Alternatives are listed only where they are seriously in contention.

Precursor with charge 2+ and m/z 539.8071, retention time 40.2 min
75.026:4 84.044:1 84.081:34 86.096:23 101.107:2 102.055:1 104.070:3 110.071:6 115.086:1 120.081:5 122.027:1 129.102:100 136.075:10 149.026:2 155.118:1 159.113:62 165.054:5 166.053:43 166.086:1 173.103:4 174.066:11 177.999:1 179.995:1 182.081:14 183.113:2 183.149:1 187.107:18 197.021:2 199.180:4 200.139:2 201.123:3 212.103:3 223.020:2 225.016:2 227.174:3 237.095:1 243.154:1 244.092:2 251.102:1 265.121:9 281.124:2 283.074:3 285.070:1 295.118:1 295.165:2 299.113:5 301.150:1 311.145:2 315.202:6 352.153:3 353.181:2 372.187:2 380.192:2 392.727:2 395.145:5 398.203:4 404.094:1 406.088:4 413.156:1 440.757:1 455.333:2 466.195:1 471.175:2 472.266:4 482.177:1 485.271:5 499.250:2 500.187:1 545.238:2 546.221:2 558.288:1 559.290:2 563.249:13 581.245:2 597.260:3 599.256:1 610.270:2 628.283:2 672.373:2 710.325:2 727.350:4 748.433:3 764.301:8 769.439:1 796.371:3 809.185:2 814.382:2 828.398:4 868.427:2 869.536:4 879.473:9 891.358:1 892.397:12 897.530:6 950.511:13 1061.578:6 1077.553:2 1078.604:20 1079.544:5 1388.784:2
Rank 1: KAMSRPILY [90%]
Mods: none; Mass error: -0.8 ppm; Intensity explained: 24%; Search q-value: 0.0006; Protein match: Cytoplasmic dynein 1 heavy chain 1 (DYNC1H1, Q14204); Species: Homo sapiens; Order not shown by the fragments: S4-I7
Ion assignments:
ion	m/z
Imm-K-NH3	84.08
Imm-L/I	86.10
a1	101.11
Imm-Y	136.08
y1	182.08
b2-NH3	183.11
b2	200.14
y2	295.17
b7(2+)	392.73
b8-NH3(2+)	440.76
y6	748.43
a8	869.54
y7	879.47
b8	897.53
y8	950.51
precursor	1078.60

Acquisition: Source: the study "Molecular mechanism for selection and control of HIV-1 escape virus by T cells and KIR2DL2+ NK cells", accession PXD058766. The study covers Homo sapiens and Human immunodeficiency virus 1. Sample details: strain: CD4.221-C*12:02; material: B lymphoblastoid cells; treatment: HIV-1 NL4-3 infection; genotype: virus wild type; time: 3 days post infection; extract: HLA class I peptides (W6/32 immunoprecipitation); fraction: odd fraction pool. The peptides went into the measurement without being digested by a protease. Mass spectrometer: Q Exactive HF.